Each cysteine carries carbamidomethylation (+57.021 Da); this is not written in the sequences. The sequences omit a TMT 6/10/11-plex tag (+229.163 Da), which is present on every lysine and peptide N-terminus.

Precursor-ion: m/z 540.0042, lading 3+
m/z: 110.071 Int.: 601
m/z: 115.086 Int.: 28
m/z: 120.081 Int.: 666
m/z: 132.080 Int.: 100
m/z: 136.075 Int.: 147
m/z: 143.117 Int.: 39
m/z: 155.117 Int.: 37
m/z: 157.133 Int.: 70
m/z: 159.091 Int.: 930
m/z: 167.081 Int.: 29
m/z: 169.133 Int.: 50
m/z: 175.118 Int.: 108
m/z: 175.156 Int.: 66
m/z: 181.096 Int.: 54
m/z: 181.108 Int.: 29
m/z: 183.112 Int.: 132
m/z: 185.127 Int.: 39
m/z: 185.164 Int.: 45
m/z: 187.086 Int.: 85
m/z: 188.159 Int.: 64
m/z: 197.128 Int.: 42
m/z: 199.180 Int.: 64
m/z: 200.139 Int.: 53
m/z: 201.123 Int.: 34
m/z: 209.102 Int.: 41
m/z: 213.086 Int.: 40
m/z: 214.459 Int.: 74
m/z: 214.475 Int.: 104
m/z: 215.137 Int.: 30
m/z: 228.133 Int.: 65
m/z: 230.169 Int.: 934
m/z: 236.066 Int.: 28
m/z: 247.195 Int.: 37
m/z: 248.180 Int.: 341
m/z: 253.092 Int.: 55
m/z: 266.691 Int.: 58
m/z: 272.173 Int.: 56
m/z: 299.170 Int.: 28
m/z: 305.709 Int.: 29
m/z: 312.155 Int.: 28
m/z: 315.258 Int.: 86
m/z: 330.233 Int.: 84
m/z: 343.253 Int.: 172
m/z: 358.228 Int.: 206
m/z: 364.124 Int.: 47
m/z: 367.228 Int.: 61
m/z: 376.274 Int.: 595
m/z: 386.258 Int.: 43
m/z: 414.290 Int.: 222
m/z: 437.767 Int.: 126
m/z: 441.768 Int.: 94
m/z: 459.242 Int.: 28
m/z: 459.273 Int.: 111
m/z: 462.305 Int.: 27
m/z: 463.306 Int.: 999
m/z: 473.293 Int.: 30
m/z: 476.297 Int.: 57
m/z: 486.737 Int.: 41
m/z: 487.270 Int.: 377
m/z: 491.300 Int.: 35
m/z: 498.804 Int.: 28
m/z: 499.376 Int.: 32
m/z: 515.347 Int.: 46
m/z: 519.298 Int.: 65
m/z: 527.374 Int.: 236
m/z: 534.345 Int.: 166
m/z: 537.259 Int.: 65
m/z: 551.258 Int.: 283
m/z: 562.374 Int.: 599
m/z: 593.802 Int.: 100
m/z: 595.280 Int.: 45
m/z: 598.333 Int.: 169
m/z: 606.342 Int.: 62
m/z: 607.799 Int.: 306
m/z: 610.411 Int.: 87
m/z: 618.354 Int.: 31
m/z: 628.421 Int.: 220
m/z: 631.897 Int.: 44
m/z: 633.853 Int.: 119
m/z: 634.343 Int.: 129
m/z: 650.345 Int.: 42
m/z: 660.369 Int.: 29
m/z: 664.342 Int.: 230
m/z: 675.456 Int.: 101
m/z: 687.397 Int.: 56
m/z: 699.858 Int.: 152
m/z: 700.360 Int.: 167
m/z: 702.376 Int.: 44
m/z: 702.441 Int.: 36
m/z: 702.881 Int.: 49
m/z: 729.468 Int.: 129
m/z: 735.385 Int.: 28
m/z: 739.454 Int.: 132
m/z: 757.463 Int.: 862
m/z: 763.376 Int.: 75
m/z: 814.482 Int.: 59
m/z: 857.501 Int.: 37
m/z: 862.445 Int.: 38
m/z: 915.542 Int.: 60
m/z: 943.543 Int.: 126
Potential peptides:
#1 LALTEWLVSK (0.99)
PTMs: only the fixed ones
Chemical formula: C71[13C]8H130N14[15N]2O19
Monoisotopic mass: 1616.9907 Da
Intensity explained: 46%
Observed mass: 1616.991 Da
Fragment annotation:
463.306  y2
230.169  whole tag
159.091  imm. W
757.463  b5
562.374  y3
376.274  y1
527.374  b3
414.290  b2
628.421  b4
343.253  b1
739.454  b5-H2O
729.468  a5
943.543  b6
675.456  y4
610.411  b4-H2O
315.258  a1
915.542  a6
499.376  a3

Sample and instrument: Digestion was done with trypsin.